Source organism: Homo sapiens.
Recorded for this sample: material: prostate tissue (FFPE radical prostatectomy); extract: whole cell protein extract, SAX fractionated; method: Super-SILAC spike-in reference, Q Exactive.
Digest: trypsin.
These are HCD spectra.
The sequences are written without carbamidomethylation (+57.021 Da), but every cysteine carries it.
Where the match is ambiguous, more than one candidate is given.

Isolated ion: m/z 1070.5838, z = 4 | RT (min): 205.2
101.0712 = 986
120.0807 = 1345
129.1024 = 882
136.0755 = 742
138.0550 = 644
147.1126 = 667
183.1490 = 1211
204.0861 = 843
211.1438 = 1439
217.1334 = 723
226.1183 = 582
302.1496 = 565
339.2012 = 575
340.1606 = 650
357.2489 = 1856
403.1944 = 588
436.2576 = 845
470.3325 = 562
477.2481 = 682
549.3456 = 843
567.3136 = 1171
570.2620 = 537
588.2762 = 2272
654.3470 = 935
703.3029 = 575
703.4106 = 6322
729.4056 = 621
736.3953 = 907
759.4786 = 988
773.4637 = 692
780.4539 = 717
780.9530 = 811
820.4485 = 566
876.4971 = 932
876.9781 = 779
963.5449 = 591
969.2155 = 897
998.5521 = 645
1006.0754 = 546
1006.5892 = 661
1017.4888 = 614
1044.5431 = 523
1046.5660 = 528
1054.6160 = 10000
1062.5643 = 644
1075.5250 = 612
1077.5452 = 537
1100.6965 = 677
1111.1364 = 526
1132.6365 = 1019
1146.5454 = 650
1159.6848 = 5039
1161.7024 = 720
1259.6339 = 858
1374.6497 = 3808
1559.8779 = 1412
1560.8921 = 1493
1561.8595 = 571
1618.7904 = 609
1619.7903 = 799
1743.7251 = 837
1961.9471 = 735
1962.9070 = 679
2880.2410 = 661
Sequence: (pyro)-QVDKLSSSFGNLDPFGTGQPLPPLQIPQQTAQHSIVLPLK, probability 90%
Modifications: cyclisation to pyroglutamate on the N-terminus; Molecular formula: C195H308N50O58; Calculated monoisotopic mass: 4278.2689 Da; Matched intensity: 71%; Bonds covered: 14 of 39; Protein: Protein transport protein Sec31A (SEC31A, O94979); Residues: 345-384; Species: Homo sapiens; Precursor neutral mass: 4278.306 Da
Interpreted peaks:
Q immonium: 101.0712
F immonium: 120.0807
y1-H2O: 129.1024
y1: 147.1126
int. PL-CO: 183.1490
int. PL: 211.1438
int. QP: 226.1183
int. PFG: 302.1496
int. QPL: 339.2012
y3: 357.2489
int. QPLP: 436.2576
y4: 470.3325
b5: 567.3136
int. PFGTGQ: 588.2762
b6: 654.3470
y19^3: 703.4106
y21^3: 773.4637
y14^2: 780.4539
y14^2 isotope: 780.9530
y27^3: 969.2155
y18^2: 1006.0754
y19^2: 1054.6160
b21-H2O^2: 1077.5452
y20^2: 1111.1364
b11: 1146.5454
y21^2: 1159.6848
b12: 1259.6339
b13: 1374.6497
y14: 1559.8779
y14 isotope: 1560.8921
b15: 1618.7904
b15 isotope: 1619.7903
b19: 1961.9471